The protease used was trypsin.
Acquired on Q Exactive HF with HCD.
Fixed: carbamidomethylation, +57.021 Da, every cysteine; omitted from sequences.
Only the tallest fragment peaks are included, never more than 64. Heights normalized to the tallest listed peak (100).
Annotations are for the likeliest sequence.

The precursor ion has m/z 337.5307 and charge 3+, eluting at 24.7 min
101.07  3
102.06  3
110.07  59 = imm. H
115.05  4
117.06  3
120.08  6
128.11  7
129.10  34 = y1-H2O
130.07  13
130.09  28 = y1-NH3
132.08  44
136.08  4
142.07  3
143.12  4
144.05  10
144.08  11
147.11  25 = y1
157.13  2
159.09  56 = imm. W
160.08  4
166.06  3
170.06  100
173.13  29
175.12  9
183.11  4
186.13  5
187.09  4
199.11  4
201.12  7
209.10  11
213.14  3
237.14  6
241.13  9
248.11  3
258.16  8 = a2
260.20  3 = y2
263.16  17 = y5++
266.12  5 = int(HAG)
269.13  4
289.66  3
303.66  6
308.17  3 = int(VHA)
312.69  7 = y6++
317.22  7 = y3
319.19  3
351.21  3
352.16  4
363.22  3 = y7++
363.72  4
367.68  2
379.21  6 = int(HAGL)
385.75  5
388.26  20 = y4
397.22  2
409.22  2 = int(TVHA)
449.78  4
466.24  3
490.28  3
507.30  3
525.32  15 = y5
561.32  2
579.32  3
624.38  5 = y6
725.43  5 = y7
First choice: WVTVHAGLK 0.99
Chemical formula: C48H75N13O11
Intensity explained: 45%
Bond coverage: 7 of 8
Order not fixed by the main ion series: W1-V2